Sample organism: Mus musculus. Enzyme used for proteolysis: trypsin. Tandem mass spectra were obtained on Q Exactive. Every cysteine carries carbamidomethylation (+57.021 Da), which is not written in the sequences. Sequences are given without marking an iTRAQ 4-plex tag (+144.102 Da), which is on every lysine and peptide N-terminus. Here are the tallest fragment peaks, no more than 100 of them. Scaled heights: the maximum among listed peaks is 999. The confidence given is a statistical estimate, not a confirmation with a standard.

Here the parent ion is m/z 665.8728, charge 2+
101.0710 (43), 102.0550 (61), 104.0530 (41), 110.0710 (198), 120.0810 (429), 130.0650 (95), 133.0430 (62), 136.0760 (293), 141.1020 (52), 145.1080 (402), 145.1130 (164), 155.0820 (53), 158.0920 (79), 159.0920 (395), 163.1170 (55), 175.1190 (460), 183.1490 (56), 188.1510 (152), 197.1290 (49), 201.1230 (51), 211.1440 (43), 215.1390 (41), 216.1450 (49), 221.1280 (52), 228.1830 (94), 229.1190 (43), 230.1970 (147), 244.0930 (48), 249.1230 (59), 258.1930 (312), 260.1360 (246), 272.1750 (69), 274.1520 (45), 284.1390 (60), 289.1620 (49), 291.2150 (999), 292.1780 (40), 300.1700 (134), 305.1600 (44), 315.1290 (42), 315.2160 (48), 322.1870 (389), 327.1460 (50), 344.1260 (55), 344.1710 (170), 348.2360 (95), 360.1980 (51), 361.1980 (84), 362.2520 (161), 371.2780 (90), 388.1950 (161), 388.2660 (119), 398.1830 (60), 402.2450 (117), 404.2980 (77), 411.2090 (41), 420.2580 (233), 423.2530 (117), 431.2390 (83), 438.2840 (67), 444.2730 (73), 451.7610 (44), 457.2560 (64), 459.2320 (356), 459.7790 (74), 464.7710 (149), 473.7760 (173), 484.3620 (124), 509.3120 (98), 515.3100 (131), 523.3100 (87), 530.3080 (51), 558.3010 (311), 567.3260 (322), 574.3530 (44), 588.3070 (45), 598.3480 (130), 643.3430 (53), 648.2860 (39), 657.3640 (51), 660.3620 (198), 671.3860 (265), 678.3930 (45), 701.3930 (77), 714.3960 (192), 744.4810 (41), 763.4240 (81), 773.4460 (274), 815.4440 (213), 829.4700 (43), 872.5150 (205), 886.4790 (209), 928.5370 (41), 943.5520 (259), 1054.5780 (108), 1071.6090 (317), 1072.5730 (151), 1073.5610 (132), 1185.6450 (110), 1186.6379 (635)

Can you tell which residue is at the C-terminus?
Arginine (R).

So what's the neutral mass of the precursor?
Taking the proton mass 1.00728 off the m/z and then multiplying by 2 gives 1329.731 Da.

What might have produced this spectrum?
1. DQAVLWLWR - very high, 99%

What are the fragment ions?
101.0710 [Imm-Q] | 145.1080 [whole tag] | 158.0920 [y1-NH3+] | 159.0920 [Imm-W] | 175.1190 [y1+] | 260.1360 [b1+] | 344.1710 [y2-NH3+] | 360.1980 [a2+] | 361.1980 [y2+] | 388.1950 [b2+] | 431.2390 [a3+] | 457.2560 [y3-NH3+] | 459.2320 [b3+] | 530.3080 [a4+] | 558.3010 [b4+] | 657.3640 [precursor-NH3++] | 660.3620 [y4+] | 671.3860 [b5+] | 773.4460 [y5+] | 872.5150 [y6+] | 943.5520 [y7+] | 1054.5780 [y8-NH3+] | 1071.6090 [y8+]

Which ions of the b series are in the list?
b1, b2, b3, b4 and b5.